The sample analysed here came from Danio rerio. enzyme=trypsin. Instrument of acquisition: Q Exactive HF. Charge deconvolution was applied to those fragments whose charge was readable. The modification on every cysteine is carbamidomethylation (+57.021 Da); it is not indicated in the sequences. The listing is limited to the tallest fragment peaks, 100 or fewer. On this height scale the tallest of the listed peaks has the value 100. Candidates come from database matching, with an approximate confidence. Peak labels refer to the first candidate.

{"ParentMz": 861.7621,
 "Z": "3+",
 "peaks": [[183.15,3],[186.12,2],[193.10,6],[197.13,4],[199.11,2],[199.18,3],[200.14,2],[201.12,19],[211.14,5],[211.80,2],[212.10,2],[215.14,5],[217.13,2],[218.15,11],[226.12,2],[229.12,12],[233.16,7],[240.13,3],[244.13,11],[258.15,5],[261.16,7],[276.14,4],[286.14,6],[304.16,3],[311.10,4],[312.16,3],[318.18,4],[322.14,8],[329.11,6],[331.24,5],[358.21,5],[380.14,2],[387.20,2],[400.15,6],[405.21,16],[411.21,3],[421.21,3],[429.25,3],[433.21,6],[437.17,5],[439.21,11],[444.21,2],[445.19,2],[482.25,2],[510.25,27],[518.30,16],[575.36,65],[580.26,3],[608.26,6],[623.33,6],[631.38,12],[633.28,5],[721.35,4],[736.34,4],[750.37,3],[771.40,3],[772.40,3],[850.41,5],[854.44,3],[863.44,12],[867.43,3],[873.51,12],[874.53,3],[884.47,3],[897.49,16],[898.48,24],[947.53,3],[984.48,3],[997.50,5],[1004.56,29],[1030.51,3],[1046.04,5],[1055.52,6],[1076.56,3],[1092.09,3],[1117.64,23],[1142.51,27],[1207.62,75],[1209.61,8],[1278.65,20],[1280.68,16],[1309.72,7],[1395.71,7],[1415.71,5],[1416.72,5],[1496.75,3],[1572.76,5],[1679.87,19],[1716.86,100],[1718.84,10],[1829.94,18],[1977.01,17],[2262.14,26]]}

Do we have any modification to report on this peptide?
The answer is yes: deamidation on N4.

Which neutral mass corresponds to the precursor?
It is 2582.264 Da, since (m/z − 1.00728) × 3 gives that value.

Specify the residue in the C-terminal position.
Lysine, i.e. K.

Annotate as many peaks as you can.
1716.86 [y15] | 1207.62 [y10] | 575.36 [y5] | 510.25 [int. PGFHA] | 2262.14 [y20] | 1278.65 [y11] | 201.12 [y2-NH3] | 1829.94 [y16] | 1977.01 [y17] | 439.21 [int. PGFH] | 218.15 [y2] | 322.14 [b3] | 233.16 [int. LF-CO] | 261.16 [int. LF] | 286.14 [int. N(+0.98)GL] | 433.21 [int. N(+0.98)GLF] | 331.24 [y3] | 211.14 [int. LP] | 1416.72 [y12 iso1] | 358.21 [int. FLP] | 437.17 [b4] | 850.41 [y7] | 1415.71 [y12] | 318.18 [int. GLF] | 429.25 [int. APLF] | 867.43 [b8] | 183.15 [int. LP-CO] | 200.14 [y2-H2O]

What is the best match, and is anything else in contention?
TGYN(+0.98)GLFLPGFHAPLFCDPFLAK 0.98